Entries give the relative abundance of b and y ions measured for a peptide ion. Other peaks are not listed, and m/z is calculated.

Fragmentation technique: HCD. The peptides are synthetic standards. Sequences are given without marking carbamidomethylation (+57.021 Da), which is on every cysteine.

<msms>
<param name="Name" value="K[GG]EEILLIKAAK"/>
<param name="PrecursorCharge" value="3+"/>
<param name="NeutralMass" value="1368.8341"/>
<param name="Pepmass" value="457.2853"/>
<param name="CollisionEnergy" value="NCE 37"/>
<MZ>147.1128 209.1446 218.1499 265.6867 289.1870 322.2287 372.1878 378.7707 417.2820 435.3128 499.8340 501.2303 530.3661 564.3553 614.3144 643.4501 727.3985 756.5342 840.4825 869.6182 998.6608 1127.7035</MZ>
<relInt>35 3 34 9 89 10 23 11 99 2 4 48 100 4 40 83 20 37 6 8 4 3</relInt>
<annotation>"y1" "y4^2" "y2" "y5^2" "y3" "y6^2" "b2" "y7^2" "y4" "y8^2" "y9^2" "b3" "y5" "y10^2" "b4" "y6" "b5" "y7" "b6" "y8" "y9" "y10"</annotation>
</msms>

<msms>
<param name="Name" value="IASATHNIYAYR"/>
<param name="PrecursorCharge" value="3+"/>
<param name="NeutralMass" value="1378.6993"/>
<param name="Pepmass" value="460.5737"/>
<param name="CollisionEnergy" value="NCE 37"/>
<MZ>175.1190 185.1284 338.1823 409.2194 468.7379 519.2618 554.7803 572.2827 598.2964 633.8149 685.3668 695.3471 799.4097 936.4686 1037.5164 1108.5535</MZ>
<relInt>33 18 8 20 33 9 3 52 7 3 42 8 100 34 11 3</relInt>
<annotation>"y1" "b2" "y2" "y3" "y7^2" "y8^2" "y9^2" "y4" "y10^2" "y11^2" "y5" "b7" "y6" "y7" "y8" "y9"</annotation>
</msms>

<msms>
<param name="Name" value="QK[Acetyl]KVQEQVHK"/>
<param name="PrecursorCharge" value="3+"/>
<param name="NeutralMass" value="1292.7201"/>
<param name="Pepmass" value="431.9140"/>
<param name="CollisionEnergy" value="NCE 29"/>
<MZ>147.1128 256.1530 263.6710 284.1717 299.1714 320.6743 327.7003 383.2401 392.2216 434.2378 498.2853 505.7851 511.2987 526.3348 574.3146 583.3380 640.3413 768.3999 783.4359 867.4683 1010.5629</MZ>
<relInt>100 5 9 68 9 2 3 39 17 17 64 4 43 28 82 49 74 24 4 20 4</relInt>
<annotation>"y1" "y4^2" "b4^2" "y2" "b2" "y5^2" "b5^2" "y3" "b6^2" "y7^2" "y8^2" "b8^2" "y4" "b4" "b9^2" "y9^2" "y5" "y6" "b6" "y7" "b8"</annotation>
</msms>